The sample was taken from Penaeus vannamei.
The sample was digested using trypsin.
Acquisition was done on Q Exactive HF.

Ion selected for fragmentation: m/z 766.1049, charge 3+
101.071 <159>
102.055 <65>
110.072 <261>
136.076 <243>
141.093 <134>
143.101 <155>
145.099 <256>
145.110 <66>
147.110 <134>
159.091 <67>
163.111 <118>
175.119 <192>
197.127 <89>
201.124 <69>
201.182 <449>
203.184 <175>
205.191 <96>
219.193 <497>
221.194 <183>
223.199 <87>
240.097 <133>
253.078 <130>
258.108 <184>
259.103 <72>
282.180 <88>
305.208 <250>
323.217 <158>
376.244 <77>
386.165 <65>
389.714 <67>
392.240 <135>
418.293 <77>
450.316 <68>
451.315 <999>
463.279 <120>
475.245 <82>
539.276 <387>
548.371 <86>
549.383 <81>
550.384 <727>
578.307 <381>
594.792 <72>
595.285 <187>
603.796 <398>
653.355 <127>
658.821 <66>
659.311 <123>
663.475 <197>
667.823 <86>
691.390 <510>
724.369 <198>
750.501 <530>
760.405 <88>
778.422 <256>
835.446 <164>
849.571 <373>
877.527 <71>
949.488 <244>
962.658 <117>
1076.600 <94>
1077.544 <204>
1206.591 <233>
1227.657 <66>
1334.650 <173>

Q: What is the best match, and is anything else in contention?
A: (itraq8)-SADISGNQEQIVSLVK(itraq8) [secure, 99%]

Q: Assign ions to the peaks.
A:
101.071: imm. Q
102.055: imm. E
201.124: int. IS
240.097: int. QE-H2O
258.108: int. QE
259.103: int. SGN
386.165: int. QEQ
392.240: b1
451.315: y1
463.279: b2
550.384: y2
578.307: b3
663.475: y3
691.390: b4
750.501: y4
760.405: b5-H2O
778.422: b5
835.446: b6
849.571: y5
949.488: b7
962.658: y6
1077.544: b8
1206.591: b9
1334.650: b10

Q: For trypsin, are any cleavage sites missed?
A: Zero.

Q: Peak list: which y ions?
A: y1, y2, y3, y4, y5 and y6.

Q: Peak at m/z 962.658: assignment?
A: The peak at m/z 962.658 is the ion y6, which here means the last 6 residues (IVSLVK), charge 1+.

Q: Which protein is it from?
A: 3-dehydrosphinganine reductase (C7M84_003948, A0A3R7QTC3), residues 62 to 77.